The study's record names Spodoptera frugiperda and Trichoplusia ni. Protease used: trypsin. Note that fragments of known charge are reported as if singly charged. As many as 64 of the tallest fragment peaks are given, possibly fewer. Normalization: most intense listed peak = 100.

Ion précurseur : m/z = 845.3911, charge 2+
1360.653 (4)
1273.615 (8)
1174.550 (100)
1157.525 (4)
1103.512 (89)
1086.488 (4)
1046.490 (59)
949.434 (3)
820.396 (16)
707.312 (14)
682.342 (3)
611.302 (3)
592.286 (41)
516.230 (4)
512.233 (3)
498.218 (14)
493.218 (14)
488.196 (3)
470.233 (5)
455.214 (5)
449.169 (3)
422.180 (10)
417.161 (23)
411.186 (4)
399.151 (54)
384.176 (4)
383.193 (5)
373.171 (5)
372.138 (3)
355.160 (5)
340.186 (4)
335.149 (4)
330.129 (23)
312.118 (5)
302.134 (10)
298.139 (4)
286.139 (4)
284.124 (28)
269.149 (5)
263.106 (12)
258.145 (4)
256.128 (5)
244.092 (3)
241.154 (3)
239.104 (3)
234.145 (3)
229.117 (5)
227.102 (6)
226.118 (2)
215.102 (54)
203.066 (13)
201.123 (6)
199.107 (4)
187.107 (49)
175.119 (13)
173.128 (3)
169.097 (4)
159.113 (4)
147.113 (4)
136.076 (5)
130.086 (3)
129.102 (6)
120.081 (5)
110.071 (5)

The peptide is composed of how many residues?
The peptide has 16 residues.

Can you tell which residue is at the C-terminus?
Arginine, i.e. R.

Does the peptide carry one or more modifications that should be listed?
Yes; carbamidomethylation on C15.

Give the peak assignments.
175.119: y1 | 335.149: y2 | 422.180: y3 | 493.218: y4 | 592.286: y5 | 707.312: y6 | 820.396: y7 | 949.434: y8 | 1046.490: y9 | 1103.512: y10 | 1174.550: y11 | 1273.615: y12 | 1360.653: y13 | 215.102: b2 | 330.129: b3 | 417.161: b4 | 516.230: b5 | 1086.488: y10-NH3 | 1157.525: y11-NH3 | 312.118: b3-H2O | 399.151: b4-H2O | 498.218: b5-H2O | 187.107: a2 | 302.134: a3 | 199.107: int(PE-CO) | 201.123: int(LD-CO) | 203.066: int(DS) | 226.118: int(AGP) | 227.102: int(PE) | 229.117: int(LD) | 258.145: int(SVA) | 284.124: int(GPE) | 286.139: int(DVA) | 340.186: int(PEL) | 355.160: int(AGPE) | 373.171: int(DSVA) | 455.214: int(PELD)

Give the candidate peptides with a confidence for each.
DVDSVAGPELDVASC[Carbamidomethyl]R
Estimated confidence: 0.99

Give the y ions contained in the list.
y1, y2, y3, y4, y5, y6, y7, y8, y9, y10, y11, y12 and y13.